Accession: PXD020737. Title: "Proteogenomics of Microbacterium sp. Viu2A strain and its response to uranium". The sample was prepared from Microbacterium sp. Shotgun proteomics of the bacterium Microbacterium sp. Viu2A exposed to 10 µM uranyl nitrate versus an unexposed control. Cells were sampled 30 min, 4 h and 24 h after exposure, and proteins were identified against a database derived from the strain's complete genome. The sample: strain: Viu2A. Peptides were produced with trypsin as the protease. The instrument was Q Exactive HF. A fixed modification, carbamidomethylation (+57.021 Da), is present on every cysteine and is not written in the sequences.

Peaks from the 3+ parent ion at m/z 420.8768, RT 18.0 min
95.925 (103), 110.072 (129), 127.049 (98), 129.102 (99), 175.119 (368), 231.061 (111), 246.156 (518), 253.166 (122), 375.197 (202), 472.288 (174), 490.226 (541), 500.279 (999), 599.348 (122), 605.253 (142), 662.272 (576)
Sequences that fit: {"LRTEVGDDEAR": "near certain, 99%"}
Modifications: none
Elemental formula: C50H85N17O21
Error: -1.6 ppm
Bonds covered: 7 of 10
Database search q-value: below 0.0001
Source protein: Phosphoenolpyruvate carboxylase (ppc, A0A4Y4BB56)
Neutral mass: 1259.609 Da
Order not shown by the fragments: L1-E4
Assignments: [(500.279, "b4"), (662.272, "y6"), (490.226, "y4"), (246.156, "y2"), (175.119, "y1"), (375.197, "y3"), (472.288, "a4"), (605.253, "y5"), (253.166, "b2-17"), (599.348, "b5"), (231.061, "internal DD")]